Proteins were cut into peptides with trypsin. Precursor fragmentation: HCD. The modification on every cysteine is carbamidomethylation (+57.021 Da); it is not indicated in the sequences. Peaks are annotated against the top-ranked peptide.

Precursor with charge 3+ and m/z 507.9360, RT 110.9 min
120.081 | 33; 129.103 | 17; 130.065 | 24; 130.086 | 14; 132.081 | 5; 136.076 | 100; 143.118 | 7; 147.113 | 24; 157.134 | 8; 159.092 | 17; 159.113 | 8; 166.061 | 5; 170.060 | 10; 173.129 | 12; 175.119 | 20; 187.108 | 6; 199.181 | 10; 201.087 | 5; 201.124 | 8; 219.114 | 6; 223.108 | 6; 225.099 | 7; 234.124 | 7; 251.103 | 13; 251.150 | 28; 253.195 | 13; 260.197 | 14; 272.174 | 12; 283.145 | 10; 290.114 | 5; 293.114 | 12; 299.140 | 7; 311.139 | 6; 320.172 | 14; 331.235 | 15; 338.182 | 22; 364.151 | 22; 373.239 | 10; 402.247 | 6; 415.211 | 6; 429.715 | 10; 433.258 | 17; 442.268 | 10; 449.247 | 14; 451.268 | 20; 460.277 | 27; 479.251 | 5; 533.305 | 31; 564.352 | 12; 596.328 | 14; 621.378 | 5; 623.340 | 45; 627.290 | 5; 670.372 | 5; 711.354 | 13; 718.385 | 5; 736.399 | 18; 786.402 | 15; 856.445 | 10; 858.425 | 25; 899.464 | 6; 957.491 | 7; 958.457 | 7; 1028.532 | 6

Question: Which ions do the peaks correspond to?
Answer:
mz,ion
147.11,y1
260.20,y2
331.24,y3
460.28,y4
623.34,y5
786.40,y6
958.46,y8
251.15,b2
338.18,b3
451.27,b4
564.35,b5
621.38,b6
736.40,b7
899.46,b8
129.10,y1-H2O
130.09,y1-NH3
442.27,y4-H2O
320.17,b3-H2O
433.26,b4-H2O
718.39,b7-H2O
173.13,int. SL-CO
201.09,int. Q[Deamidated]A
201.12,int. SL
225.10,int. HS
293.11,int. YQ[Deamidated]
364.15,int. YQ[Deamidated]A
136.08,immonium Y

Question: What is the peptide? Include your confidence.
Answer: LHSLLGDYYQ[Deamidated]AIK
Probability correct: 99%

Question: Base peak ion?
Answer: The ion immonium Y accounts for m/z 136.076: the immonium ion of tyrosine.

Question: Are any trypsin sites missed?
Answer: Zero missed sites.

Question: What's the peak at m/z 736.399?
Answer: For m/z 736.399, the assignment is b7: the first 7 residues (LHSLLGD), charge 1+.

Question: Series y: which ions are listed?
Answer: y1, y2, y3, y4, y5, y6 and y8.